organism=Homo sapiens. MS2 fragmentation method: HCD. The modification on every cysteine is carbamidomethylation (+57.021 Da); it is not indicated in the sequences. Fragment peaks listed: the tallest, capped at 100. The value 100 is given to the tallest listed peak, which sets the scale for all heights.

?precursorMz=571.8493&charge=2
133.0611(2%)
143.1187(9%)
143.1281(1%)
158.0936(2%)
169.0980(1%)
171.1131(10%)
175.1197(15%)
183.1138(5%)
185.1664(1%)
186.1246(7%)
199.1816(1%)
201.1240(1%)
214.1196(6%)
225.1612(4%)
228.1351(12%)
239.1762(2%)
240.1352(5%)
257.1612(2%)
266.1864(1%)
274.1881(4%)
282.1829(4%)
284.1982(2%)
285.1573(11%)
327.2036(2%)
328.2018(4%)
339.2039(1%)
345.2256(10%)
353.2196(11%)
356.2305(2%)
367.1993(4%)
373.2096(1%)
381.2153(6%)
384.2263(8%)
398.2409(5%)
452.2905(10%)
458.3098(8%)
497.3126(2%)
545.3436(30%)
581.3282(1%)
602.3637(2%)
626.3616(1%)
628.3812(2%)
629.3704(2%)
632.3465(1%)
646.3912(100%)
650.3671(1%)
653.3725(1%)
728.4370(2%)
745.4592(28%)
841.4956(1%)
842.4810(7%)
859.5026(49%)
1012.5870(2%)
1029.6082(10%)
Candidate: LGINVTSIAVR, 99%
Mods: none
Theoretical neutral mass: 1141.6819 Da
Precursor mass error: +1.9 ppm
Explained intensity: 86%
Species: Homo sapiens
Neutral mass: 1141.684 Da
Fragment assignments: y1 = 175.1197, y2 = 274.1881, y3 = 345.2256, y4 = 458.3098, y5 = 545.3436, y6 = 646.3912, y7 = 745.4592, y8 = 859.5026, y10 = 1029.6082, b2 = 171.1131, b3 = 284.1982, b4 = 398.2409, b5 = 497.3126, y1-17 = 158.0936, y2-17 = 257.1612, y3-17 = 328.2018, y6-18 = 628.3812, y7-17 = 728.4370, y8-18 = 841.4956, y8-17 = 842.4810, y10-17 = 1012.5870, b3-18 = 266.1864, b4-17 = 381.2153, b6-17 = 581.3282, a2 = 143.1187, internal VT-18 = 183.1138, internal NV-28 = 186.1246, internal VT = 201.1240, internal NV = 214.1196, internal IN = 228.1351, internal GIN = 285.1573, internal INV = 327.2036, internal TSIA = 373.2096, internal GINV = 384.2263